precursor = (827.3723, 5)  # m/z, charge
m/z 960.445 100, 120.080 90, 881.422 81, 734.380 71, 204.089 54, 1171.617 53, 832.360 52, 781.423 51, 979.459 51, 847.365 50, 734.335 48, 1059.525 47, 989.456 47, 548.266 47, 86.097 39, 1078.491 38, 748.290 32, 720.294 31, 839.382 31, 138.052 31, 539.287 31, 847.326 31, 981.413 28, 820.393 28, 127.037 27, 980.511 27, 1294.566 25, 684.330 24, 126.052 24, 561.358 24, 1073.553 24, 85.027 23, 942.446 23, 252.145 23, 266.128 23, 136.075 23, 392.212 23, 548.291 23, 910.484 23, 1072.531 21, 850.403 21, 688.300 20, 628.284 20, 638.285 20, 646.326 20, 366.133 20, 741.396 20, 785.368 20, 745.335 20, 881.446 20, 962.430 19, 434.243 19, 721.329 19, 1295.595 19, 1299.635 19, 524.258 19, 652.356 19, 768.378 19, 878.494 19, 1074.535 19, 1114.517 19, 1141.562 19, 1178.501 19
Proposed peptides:
* YGSSHTDVIVTEDENTAEFFLQHVDSAC(+57.02)VFWNASTR, 60%
* none of these, 40%
Precursor neutral mass: 4131.825 Da
Fragment ions: y_4 at 434.243 | y_5 +N at 548.291 | y_7 +FW at 881.422 | y_8 +V at 980.511 | b_7 at 748.290 | b_8 +V at 847.365 | b_9 +I at 960.445 | b_10 +V at 1059.525 | y_5-NH3^2+ at 266.128 | b_9-H2O at 942.446 | imm(L/I) at 86.097 | imm(F) at 120.080 | imm(Y) at 136.075

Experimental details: This sample is of Homo sapiens origin. Deep one-shot shotgun proteome profiling of an adult human dermal fibroblast cell line using a two-meter monolithic silica C18 capillary column without prefractionation. Triplicate measurements were merged to build a customised protein database for a project on iPS cells. The protease used was trypsin. Measured on TripleTOF 5600.